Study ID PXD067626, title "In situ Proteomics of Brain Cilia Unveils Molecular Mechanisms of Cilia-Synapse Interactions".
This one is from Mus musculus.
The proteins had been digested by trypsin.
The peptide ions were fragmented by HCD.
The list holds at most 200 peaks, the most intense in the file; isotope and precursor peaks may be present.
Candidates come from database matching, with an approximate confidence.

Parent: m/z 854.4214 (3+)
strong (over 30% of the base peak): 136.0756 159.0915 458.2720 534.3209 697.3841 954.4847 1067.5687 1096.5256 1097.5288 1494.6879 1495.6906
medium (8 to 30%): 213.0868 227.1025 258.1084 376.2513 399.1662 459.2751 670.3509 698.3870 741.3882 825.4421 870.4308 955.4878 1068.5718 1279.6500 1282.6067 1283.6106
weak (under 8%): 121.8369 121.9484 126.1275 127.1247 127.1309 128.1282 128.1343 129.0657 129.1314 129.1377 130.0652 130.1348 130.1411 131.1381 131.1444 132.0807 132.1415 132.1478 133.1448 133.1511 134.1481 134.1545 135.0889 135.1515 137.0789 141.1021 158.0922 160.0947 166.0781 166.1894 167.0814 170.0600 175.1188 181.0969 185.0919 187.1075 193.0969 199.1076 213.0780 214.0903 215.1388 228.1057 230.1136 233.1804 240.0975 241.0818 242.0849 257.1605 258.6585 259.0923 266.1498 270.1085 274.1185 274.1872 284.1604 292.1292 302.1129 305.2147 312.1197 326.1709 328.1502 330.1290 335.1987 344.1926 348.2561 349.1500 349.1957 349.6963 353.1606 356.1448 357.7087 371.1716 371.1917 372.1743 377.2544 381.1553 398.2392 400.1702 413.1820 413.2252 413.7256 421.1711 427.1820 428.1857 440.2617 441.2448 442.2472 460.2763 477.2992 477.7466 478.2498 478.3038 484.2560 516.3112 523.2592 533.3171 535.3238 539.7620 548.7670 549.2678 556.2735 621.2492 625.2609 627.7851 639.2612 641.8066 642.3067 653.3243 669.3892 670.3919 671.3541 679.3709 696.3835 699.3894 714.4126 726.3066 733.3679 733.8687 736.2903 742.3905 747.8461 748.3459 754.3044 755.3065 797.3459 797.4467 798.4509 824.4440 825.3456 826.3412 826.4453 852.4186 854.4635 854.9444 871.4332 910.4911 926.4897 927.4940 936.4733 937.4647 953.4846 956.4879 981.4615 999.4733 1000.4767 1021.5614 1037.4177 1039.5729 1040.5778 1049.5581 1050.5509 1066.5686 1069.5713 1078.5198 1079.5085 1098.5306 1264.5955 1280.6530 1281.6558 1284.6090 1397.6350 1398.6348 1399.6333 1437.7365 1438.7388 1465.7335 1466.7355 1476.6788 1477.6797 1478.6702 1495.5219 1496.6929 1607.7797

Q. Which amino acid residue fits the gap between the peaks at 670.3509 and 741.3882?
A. A gap of 71.0373 fits alanine (A), residue mass 71.0371.

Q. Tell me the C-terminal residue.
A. Residue: arginine (R).

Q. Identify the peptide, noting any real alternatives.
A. [TMTpro]-ATGYQELPDWPEEAPDPSVR
Match probability: 99%
Alternative assignments: nothing close

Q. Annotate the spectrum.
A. 458.2720 = y4; 954.4847 = b6; 1096.5256 = y10; 1067.5687 = b7; 697.3841 = b4; 1494.6879 = y13; 159.0915 = immonium W; 534.3209 = b3; 136.0756 = immonium Y; 1495.6906 = y13 isotope; 1097.5288 = y10 isotope; 213.0868 = internal-PD; 955.4878 = b6 isotope; 825.4421 = b5; 1068.5718 = b7 isotope; 670.3509 = y6; 459.2751 = y4 isotope; 741.3882 = y7; 1282.6067 = y11; 1279.6500 = b9; 376.2513 = b1; 870.4308 = y8; 1283.6106 = y11 isotope; 399.1662 = internal-PDW; 258.1084 = internal-QE; 227.1025 = internal-PE; 698.3870 = b4 isotope; 999.4733 = y9; 669.3892 = a4; 241.0818 = internal-EE-18; 477.2992 = b2; 175.1188 = y1; 1280.6530 = b9 isotope; 185.0919 = internal-PS; 427.1820 = internal-PEEA; 356.1448 = internal-PEE; 133.1448 = reporter; 826.4453 = b5 isotope; 132.1415 = reporter; 1039.5729 = a7; 926.4897 = a6; 1496.6929 = y13 2nd isotope; 132.1478 = reporter; 671.3541 = y6 isotope; 441.2448 = y4-17; 535.3238 = b3 isotope; 742.3905 = y7 isotope; 199.1076 = internal-PE-28; 548.7670 = y10^2+; 1000.4767 = y9 isotope; 1397.6350 = y12; 135.1515 = reporter; 1098.5306 = y10 2nd isotope; 639.2612 = internal-PEEAPD; 871.4332 = y8 isotope; 747.8461 = y13^2+; 130.1411 = reporter; 129.1314 = reporter; 131.1381 = reporter; 130.1348 = reporter; 641.8066 = y11^2+; 131.1444 = reporter; 1398.6348 = y12 isotope; 440.2617 = y4-18; 1465.7335 = b10; 292.1292 = internal-YQ; 797.4467 = a5; 127.1247 = reporter; 127.1309 = reporter; 128.1343 = reporter; 129.1377 = reporter; 137.0789 = immonium Y isotope; 1069.5713 = b7 2nd isotope; 160.0947 = immonium W isotope; 927.4940 = a6 isotope; 133.1511 = reporter; 1466.7355 = b10 isotope; 1040.5778 = a7 isotope; 748.3459 = y13^2+ isotope; 549.2678 = y10^2+ isotope; 1437.7365 = a10; 134.1481 = reporter; 274.1185 = internal-DW-28; 1438.7388 = a10 isotope; 956.4879 = b6 2nd isotope; 128.1282 = reporter; 240.0975 = internal-QE-18; 1284.6090 = y11 2nd isotope; 214.0903 = internal-PD isotope; 1079.5085 = y10-17; 400.1702 = internal-PDW isotope; 1078.5198 = y10-18; 754.3044 = internal-PDWPEE; 126.1275 = reporter; 1476.6788 = y13-18; 516.3112 = b3-18; 134.1545 = reporter; 1477.6797 = y13-18 isotope; 187.1075 = internal-SV; 642.3067 = y11^2+ isotope; 326.1709 = internal-LPD; 348.2561 = a1; 167.0814 = internal-PS-18; 428.1857 = internal-PEEA isotope; 421.1711 = internal-YQE; 670.3919 = a4 isotope; 305.2147 = intact tag; 377.2544 = b1 isotope; 158.0922 = y1-17; 937.4647 = b6-17; 257.1605 = y2-17; 852.4186 = y8-18; 371.1917 = internal-QEL; 981.4615 = y9-18; 653.3243 = y6-17; 228.1057 = internal-PE isotope; 1049.5581 = b7-18; 274.1872 = y2; 284.1604 = internal-PSV; 460.2763 = y4 2nd isotope; 478.3038 = b2 isotope; 1281.6558 = b9 2nd isotope; 413.1820 = internal-WPE; 259.0923 = internal-EE; 755.3065 = internal-PDWPEE isotope; 1399.6333 = y12 2nd isotope; 230.1136 = internal-QE-28; 349.1500 = internal-GYQ; 1607.7797 = y14; 302.1129 = internal-DW; 344.1926 = y3-17; 699.3894 = b4 2nd isotope; 312.1197 = internal-EEA-18; 442.2472 = y4-17 isotope; 936.4733 = b6-18; 266.1498 = internal-PSV-18; 679.3709 = b4-18; 539.7620 = y10-18^2+; 556.2735 = y5-17; 1264.5955 = y11-18; 625.2609 = internal-PDWPE; 330.1290 = internal-EEA; 242.0849 = internal-EE-18 isotope; 798.4509 = a5 isotope

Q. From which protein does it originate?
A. AP-3 complex subunit beta-2 (Ap3b2, Q9JME5), residues 635 to 654.

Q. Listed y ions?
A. y1, y2, y4, y6, y7, y8, y9, y10, y11, y12, y13 and y14.